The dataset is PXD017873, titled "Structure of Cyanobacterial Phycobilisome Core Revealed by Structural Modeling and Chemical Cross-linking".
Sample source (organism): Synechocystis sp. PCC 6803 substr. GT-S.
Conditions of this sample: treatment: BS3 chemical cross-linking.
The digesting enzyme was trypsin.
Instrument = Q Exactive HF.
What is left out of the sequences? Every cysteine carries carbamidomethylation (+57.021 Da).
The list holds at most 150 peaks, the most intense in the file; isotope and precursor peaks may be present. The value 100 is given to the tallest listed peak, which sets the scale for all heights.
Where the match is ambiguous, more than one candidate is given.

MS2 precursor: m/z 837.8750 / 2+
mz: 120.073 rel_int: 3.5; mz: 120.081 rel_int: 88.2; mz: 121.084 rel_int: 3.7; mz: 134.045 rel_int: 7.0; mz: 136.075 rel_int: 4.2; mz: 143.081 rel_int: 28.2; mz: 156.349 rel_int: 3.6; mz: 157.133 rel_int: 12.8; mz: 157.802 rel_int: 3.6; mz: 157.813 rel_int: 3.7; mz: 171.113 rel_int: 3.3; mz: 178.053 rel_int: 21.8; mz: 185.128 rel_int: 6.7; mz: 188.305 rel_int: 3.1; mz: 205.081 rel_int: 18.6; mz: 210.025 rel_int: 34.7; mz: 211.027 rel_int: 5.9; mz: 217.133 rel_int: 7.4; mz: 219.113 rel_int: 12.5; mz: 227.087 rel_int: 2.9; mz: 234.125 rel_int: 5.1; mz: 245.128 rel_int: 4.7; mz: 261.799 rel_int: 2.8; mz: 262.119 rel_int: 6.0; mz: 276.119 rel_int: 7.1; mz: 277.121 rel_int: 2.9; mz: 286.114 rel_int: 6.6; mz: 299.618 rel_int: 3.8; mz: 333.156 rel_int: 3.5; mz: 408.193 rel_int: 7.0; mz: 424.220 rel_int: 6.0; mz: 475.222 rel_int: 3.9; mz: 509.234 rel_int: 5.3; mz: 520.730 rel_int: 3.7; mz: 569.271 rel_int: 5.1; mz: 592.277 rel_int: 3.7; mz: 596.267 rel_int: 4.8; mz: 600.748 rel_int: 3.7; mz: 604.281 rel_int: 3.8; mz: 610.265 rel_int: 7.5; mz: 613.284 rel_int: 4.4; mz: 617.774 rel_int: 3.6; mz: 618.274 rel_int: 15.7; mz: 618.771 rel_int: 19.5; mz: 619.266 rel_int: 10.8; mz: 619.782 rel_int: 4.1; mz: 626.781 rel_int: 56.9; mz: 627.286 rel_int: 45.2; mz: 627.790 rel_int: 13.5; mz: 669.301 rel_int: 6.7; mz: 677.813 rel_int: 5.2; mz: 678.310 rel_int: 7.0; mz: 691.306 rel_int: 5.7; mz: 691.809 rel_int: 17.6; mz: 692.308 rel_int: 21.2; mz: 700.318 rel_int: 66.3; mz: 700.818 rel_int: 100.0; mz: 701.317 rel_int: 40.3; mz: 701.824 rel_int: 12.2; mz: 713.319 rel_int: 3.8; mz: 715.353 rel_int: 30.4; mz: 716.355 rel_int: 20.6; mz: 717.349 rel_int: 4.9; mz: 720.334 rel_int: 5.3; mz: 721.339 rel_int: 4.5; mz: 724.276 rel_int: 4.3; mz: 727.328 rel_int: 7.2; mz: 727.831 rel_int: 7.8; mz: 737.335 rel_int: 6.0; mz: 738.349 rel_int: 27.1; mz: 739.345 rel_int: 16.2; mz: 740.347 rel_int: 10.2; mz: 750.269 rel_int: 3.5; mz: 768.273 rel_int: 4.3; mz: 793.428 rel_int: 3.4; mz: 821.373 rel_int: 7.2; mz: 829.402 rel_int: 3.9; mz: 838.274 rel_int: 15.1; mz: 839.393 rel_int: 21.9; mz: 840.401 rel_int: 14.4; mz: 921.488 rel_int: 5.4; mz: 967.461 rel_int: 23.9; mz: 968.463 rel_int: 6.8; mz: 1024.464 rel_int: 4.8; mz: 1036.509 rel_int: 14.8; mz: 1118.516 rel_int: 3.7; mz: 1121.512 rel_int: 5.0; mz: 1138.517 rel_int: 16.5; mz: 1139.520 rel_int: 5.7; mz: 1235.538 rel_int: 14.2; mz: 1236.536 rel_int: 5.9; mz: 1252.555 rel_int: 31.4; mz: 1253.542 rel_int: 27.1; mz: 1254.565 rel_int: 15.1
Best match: FPYTTQTQGNNFAAD 0.99
Monoisotopic mass: 1673.7322 Da; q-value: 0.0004; From protein: C-phycocyanin alpha subunit (cpcA, Q54715); Precursor neutral mass: 1673.735 Da; Order not shown by the fragments: F1-P2, T5-Q6, T7-Q8
Ions assigned:
- y1 +D, 134.045
- y2 +A, 205.081
- y3 +A, 276.119
- b2 +FP, 245.128
- b3 +Y, 408.193
- b4 +T, 509.234
- b6 +TQ, 738.349
- b8 +TQ, 967.461
- b9 +G, 1024.464
- b10 +N, 1138.517
- b11 +N, 1252.555
- b5-18, 592.277
- b6-18, 720.334
- b7-18, 821.373
- b11-17, 1235.538
- a2, 217.133
- int GNN, 286.114
- int NFA, 333.156
- Imm-F, 120.081
- Imm-Y, 136.075
- Imm-F M+1, 121.084
- y3 M+1, 277.121
- b6-18 M+1, 721.339
- b6 M+1, 739.345
- b6 M+2, 740.347
- b8 M+1, 968.463
- b10 M+1, 1139.520
- b11-17 M+1, 1236.536